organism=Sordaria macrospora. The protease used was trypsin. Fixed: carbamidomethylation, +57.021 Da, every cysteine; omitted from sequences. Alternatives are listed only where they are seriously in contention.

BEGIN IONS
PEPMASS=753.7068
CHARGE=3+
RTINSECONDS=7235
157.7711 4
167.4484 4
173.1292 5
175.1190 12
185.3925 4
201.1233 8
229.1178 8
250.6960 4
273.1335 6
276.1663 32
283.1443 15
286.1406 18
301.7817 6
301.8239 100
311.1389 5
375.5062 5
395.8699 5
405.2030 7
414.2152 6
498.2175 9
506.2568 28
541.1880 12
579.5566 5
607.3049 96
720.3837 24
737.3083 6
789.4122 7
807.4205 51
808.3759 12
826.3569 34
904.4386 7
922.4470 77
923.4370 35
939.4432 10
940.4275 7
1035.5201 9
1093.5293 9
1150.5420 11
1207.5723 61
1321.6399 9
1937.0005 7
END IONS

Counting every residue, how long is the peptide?
Number of residues: 20.

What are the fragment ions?
y1 +R (175.1190), y2 +T (276.1663), y3 +E (405.2030), y4 +T (506.2568), y5 +T (607.3049), y6 +L (720.3837), y7 +S (807.4205), y8 +D (922.4470), y9 +L (1035.5201), y10 +D (1150.5420), y11 +G (1207.5723), b2 +YF (311.1389), b4 +DD (541.1880), b7 +LTA (826.3569), b8 +I (939.4432), y7-H2O (789.4122), y8-H2O (904.4386), b6-H2O (737.3083), a2 (283.1443), int SL-CO (173.1292), int SL (201.1233), int DL (229.1178), int IGD (286.1406)

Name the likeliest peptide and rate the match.
YFDDLTAIIGDLDSLTTETR (prob. 99%)